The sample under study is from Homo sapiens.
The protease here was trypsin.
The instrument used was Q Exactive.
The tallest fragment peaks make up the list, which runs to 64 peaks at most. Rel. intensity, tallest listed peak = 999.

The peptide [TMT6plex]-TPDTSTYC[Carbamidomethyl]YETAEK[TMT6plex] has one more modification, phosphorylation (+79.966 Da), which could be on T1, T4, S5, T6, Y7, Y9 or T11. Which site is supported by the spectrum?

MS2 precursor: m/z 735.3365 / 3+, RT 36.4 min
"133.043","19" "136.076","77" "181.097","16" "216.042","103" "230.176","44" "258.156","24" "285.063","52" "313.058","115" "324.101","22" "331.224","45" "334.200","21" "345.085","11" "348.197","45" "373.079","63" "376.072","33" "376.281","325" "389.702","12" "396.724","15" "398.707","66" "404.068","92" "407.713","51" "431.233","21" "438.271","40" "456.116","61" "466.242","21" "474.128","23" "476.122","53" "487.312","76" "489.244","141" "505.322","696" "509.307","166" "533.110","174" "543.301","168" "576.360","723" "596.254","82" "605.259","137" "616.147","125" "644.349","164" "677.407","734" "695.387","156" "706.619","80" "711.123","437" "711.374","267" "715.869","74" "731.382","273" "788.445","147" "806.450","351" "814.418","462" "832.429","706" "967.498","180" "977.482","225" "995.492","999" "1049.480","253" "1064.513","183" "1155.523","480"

Ion(s) b7 at 995.492, y6 at 1049.480 and b8 at 1155.523: match for Y9, no match for Y7. Placement on Y9 fits y4 at 677.407 and y5 at 806.450; placement on T11 does not. On the basis of b6 at 832.429, b7 at 995.492 and b8 at 1155.523, the site that fits is Y9, not T6. Site assignment: Y9 ([TMT6plex]-TPDTSTYC[Carbamidomethyl]Y[Phospho]ETAEK[TMT6plex]).

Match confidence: 0.99
Labelled peaks: 133.043 = immonium C(cam); 136.076 = immonium Y; 216.042 = immonium Y(ph); 324.101 = internal YC[Carbamidomethyl]; 331.224 = b1; 345.085 = internal Y[Phospho]E-CO; 373.079 = internal Y[Phospho]E; 376.072 = internal C[Carbamidomethyl]Y[Phospho]-CO; 376.281 = y1; 404.068 = internal C[Carbamidomethyl]Y[Phospho]; 456.116 = internal Y[Phospho]ET-H2O; 474.128 = internal Y[Phospho]ET; 487.312 = y2-H2O; 505.322 = y2; 533.110 = internal C[Carbamidomethyl]Y[Phospho]E; 543.301 = b3; 576.360 = y3; 596.254 = y7-H2O^2; 605.259 = y7^2; 644.349 = b4; 677.407 = y4; 731.382 = b5; 788.445 = y5-H2O; 806.450 = y5; 814.418 = b6-H2O; 832.429 = b6; 967.498 = a7; 977.482 = b7-H2O; 995.492 = b7; 1049.480 = y6; 1155.523 = b8